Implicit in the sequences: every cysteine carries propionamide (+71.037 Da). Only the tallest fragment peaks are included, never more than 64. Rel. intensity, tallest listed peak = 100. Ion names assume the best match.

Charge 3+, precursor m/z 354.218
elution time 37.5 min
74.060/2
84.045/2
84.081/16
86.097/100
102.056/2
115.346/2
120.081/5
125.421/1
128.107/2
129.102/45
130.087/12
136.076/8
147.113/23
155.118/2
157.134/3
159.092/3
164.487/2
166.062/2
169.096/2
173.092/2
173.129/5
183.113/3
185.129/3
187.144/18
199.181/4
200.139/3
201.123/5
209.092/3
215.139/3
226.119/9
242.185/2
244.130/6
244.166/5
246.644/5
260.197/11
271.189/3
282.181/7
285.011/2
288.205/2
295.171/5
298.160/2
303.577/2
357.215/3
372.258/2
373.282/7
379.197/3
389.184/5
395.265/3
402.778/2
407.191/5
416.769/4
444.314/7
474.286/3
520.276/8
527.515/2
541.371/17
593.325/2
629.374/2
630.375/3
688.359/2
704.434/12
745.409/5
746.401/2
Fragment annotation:
147.11,y1
74.06,y1^2
260.20,y2
373.28,y3
187.14,y3^2
444.31,y4
541.37,y5
271.19,y5^2
704.43,y6
416.77,y7^2
474.29,y8^2
357.22,b3
520.28,b4
688.36,b6
129.10,y1-H2O
130.09,y1-NH3
242.19,y2-H2O
201.12,a2
157.13,int. AL-CO
169.10,int. PA
185.13,int. AL
244.13,int. DK
282.18,int. PAL
395.27,int. PALL
407.19,int. DKY
84.08,immonium K-NH3
86.10,immonium L/I
136.08,immonium Y
Best candidate: LDKYPALLK
How sure: 0.99
Mods: none
Calculated mass: 1059.6328 Da
Explained intensity: 77%
Cleavages seen: 8 of 8
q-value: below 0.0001
Source protein: Rho guanine nucleotide exchange factor 7 (ARHGEF7, F1MBM9)

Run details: Material from Bos taurus was analysed. Sample conditions: strain: German Holstein; material: kidney cortex and medulla; medium: total mixed ration, 15% crude protein. Digestion of the proteins employed trypsin. Recorded on Q Exactive HF.